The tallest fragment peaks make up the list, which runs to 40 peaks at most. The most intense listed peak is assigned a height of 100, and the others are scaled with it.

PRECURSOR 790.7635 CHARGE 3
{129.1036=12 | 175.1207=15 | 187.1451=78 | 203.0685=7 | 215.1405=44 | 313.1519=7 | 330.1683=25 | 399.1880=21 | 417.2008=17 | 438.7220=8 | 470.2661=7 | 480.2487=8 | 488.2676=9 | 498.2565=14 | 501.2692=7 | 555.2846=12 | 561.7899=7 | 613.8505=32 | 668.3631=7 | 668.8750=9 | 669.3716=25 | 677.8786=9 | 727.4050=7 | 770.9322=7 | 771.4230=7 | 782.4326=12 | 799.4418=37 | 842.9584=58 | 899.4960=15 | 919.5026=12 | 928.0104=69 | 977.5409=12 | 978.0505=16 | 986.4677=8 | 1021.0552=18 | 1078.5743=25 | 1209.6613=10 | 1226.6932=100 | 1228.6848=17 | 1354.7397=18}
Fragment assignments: 175.1207 y(1) +R, 1226.6932 y(11), 613.8505 y(11)^2+, 1354.7397 y(12) +Q, 677.8786 y(12)^2+, 770.9322 y(14)^2+ +SV, 799.4418 y(15)^2+ +G, 842.9584 y(16)^2+ +S, 899.4960 y(17)^2+ +L, 928.0104 y(18)^2+ +G, 977.5409 y(19)^2+ +V, 1021.0552 y(20)^2+ +S, 1078.5743 y(21)^2+ +D, 215.1405 b(2) +TL, 330.1683 b(3) +D, 417.2008 b(4) +S, 1209.6613 y(11)-17, 668.8750 y(12)-18^2+, 669.3716 y(12)-17^2+, 919.5026 y(18)-17^2+, 399.1880 b(4)-18, 498.2565 b(5)-18, 555.2846 b(6)-18, 668.3631 b(7)-18, 187.1451 a(2), 203.0685 int. DS, 313.1519 int. QPS, 978.0505 y(19)^2+ M+1
Assignment: TLDSVGLSGSVQPSNGNKEVLIR
Reliability: 0.99
Formula: C100H172N30O36
Theoretical neutral mass: 2369.2551 Da
Mass error: +5.7 ppm
Share of listed intensity explained: 87%
Bonds covered: 11 of 22
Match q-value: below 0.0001
Protein: Protein-export membrane protein SecF (secF, A0A8S0WG93)
Location: 149-171
Taxon: Acididesulfobacillus acetoxydans
Precursor neutral mass: 2369.269 Da
Order not shown by the fragments: T1-L2, S10-V11, P13-I22

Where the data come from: Sample from Acididesulfobacillus acetoxydans. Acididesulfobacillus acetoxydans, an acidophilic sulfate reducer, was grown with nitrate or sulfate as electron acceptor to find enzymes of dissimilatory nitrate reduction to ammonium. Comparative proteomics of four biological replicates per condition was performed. Conditions of this sample: strain: DSM 29876; material: cells; medium: anoxic basal medium with glycerol and yeast extract; time: mid-exponential phase; treatment: sulfate as electron acceptor (20 mM sulfate). Proteins were digested with trypsin. Tandem mass spectra were obtained on Orbitrap Exploris 480 by means of HCD fragmentation.